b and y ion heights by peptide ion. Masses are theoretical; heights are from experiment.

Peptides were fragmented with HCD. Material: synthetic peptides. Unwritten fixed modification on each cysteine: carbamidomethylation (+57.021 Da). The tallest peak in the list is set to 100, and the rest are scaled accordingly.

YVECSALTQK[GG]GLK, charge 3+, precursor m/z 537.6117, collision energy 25
147.11 15% = y1
263.14 41% = b2
317.22 17% = y3
344.21 3% = y5++
392.18 7% = b3
394.73 20% = y6++
451.28 7% = y7++
530.31 5% = y9++
559.36 19% = y4
610.33 18% = y10++
639.24 6% = b5
674.85 100% = y11++
687.41 26% = y5
710.28 20% = b6
724.38 33% = y12++
788.46 60% = y6
823.37 7% = b7
901.55 22% = y7
972.58 7% = y8
1059.62 15% = y9

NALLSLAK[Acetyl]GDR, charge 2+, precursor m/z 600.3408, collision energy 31
175.12 7% = y1
186.09 29% = b2
290.15 1% = y2
299.17 62% = b3
347.17 10% = y3
412.26 5% = b4
499.29 3% = b5
517.27 12% = y4
588.31 31% = y5
701.39 22% = y6
788.43 100% = y7
901.51 85% = y8
1014.59 26% = y9

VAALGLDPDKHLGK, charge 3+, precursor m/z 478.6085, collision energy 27
147.11 1% = y1
171.11 31% = b2
204.13 6% = y2
242.15 17% = b3
317.22 4% = y3
355.23 3% = b4
397.73 15% = y7++
454.28 3% = y4
455.24 4% = y8++
511.79 4% = y9++
540.30 41% = y10++
559.30 1% = b11++
582.37 4% = y5
596.84 33% = y11++
632.36 100% = y12++
667.88 65% = y13++
794.45 16% = y7
909.48 6% = y8
1022.56 1% = y9
1079.58 5% = y10

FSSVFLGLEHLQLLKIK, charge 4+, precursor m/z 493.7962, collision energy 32
147.11 15% = y1
235.11 12% = b2
260.20 15% = y2
388.29 10% = y3
421.21 10% = b4
496.83 17% = y8++
501.38 5% = y4
561.36 8% = y9++
614.46 8% = y5
617.90 13% = y10++
646.41 100% = y11++
702.95 36% = y12++
742.52 7% = y6
776.48 22% = y13++
826.02 5% = y14++
855.60 11% = y7
992.66 5% = y8

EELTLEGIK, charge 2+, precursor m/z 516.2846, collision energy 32
147.11 22% = y1
259.09 27% = b2
260.20 5% = y2
317.22 37% = y3
330.70 3% = y6++
372.18 2% = b3
387.24 5% = y7++
446.26 46% = y4
559.34 66% = y5
660.39 100% = y6
773.48 51% = y7
902.52 4% = y8

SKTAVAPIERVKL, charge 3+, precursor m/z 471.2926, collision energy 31
132.10 14% = y1
216.13 62% = b2
260.20 6% = y2
317.18 11% = b3
328.19 3% = b7++
388.22 9% = b4
427.78 100% = y7++
463.30 41% = y8++
487.29 12% = b5
512.83 14% = y9++
515.37 6% = y4
548.35 17% = y10++
558.32 17% = b6
576.84 4% = b11++
598.87 42% = y11++
640.89 5% = b12++
644.41 27% = y5
757.49 17% = y6
854.55 86% = y7
925.58 28% = y8
1024.65 7% = y9

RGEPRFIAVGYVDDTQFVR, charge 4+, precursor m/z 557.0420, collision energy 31
175.12 9% = y1
274.19 6% = y2
325.68 2% = y5++
343.17 5% = b3
421.26 19% = y3
464.26 7% = b8++
513.80 7% = b9++
542.31 68% = b10++
549.31 17% = y4
559.62 3% = b15+++
623.84 100% = b11++
650.36 13% = y5
673.37 15% = b12++
730.89 12% = b13++
765.39 11% = y6
788.40 13% = b14++
838.92 2% = b15++
880.42 24% = y7
902.95 1% = b16++
979.48 2% = y8

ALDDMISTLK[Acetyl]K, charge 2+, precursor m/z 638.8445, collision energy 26
147.11 12% = y1
185.13 43% = b2
300.16 17% = b3
317.22 18% = y2
415.18 19% = b4
430.30 9% = y3
431.76 1% = y7++
531.35 16% = y4
546.22 29% = b5
546.78 1% = y9++
603.33 3% = y10++
618.38 100% = y5
659.31 12% = b6
731.47 64% = y6
746.34 2% = b7
862.51 21% = y7
960.47 1% = b9
977.53 29% = y8
1092.56 95% = y9
1130.58 2% = b10
1205.64 1% = y10

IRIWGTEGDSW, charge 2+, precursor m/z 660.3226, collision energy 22
205.10 70% = y1
270.19 10% = b2
292.13 57% = y2
383.28 15% = b3
407.16 3% = y3
428.74 1% = b7++
464.18 9% = y4
514.76 11% = b9++
558.28 32% = b10++
569.36 39% = b4
593.22 10% = y5
626.38 10% = b5
694.27 6% = y6
727.42 21% = b6
751.29 19% = y7
856.47 33% = b7
913.49 13% = b8
937.37 10% = y8
1028.52 71% = b9
1050.45 9% = y9
1115.55 100% = b10
1206.55 2% = y10

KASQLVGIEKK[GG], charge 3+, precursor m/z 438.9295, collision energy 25
208.12 1% = b4++
261.16 4% = y1
264.66 7% = b5++
314.19 7% = b6++
316.19 12% = y4++
342.71 2% = b7++
344.70 7% = y5++
389.25 8% = y2
394.24 4% = y6++
415.23 32% = b4
518.29 22% = y3
528.31 100% = b5
627.38 12% = b6
631.38 42% = y4
684.40 16% = b7
688.40 92% = y5
787.47 9% = y6
797.49 2% = b8
926.53 2% = b9